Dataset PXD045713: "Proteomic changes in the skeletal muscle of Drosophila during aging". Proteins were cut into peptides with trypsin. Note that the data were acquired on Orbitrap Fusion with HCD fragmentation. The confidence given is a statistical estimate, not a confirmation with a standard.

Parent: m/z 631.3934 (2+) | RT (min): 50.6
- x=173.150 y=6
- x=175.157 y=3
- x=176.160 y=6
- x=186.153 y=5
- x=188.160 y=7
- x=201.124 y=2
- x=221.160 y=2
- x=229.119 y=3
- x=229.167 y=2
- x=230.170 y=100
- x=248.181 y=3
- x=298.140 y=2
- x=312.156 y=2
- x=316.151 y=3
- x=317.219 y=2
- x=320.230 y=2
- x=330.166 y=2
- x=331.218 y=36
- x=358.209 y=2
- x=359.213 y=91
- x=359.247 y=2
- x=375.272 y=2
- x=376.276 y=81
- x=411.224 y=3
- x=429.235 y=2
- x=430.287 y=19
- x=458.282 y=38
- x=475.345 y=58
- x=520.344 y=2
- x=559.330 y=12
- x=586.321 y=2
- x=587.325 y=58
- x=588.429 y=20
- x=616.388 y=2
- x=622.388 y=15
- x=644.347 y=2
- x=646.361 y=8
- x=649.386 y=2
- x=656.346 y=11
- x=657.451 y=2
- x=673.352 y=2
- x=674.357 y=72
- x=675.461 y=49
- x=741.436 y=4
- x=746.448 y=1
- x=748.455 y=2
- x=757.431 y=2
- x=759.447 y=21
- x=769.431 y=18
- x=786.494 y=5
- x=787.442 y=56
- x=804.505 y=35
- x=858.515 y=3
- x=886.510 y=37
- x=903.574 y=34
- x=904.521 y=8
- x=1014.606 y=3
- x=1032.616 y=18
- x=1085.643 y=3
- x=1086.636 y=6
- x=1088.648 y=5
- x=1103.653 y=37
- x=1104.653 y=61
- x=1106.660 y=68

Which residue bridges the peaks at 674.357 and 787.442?
The match is leucine or isoleucine (L/I): gap 113.085, residue mass 113.084.

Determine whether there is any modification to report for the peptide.
Yes. To report: a TMT 6/10/11-plex tag on the N-terminus and a TMT 6/10/11-plex tag on K7.

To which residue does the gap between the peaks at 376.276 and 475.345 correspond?
The gap comes to 99.069. The residue that fits is valine (V), residue mass 99.068.

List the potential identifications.
[TMT6plex]-EVESIVK[TMT6plex] (prob. 99%)

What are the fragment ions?
201.124 int. SI, 229.119 int. VE, 230.170 tag ion, 298.140 int. VES-H2O, 312.156 int. ESI-H2O, 316.151 int. VES, 330.166 int. ESI, 331.218 a1, 359.213 b1, 359.247 y1-NH3, 376.276 y1, 429.235 int. VESI, 430.287 a2, 458.282 b2, 475.345 y2, 559.330 a3, 587.325 b3, 588.429 y3, 622.388 parent-H2O^2, 646.361 a4, 656.346 b4-H2O, 657.451 y4-H2O, 674.357 b4, 675.461 y4, 759.447 a5, 769.431 b5-H2O, 786.494 y5-H2O, 787.442 b5, 804.505 y5, 858.515 a6, 886.510 b6, 903.574 y6

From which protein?
Alpha-actinin, sarcomeric (Actn, P18091), residues 606 to 612.

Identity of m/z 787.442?
m/z 787.442: b5, the first 5 residues (EVESI), charge 1+.

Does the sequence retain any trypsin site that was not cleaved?
It has none.

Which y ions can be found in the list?
y1, y2, y3, y4, y5 and y6.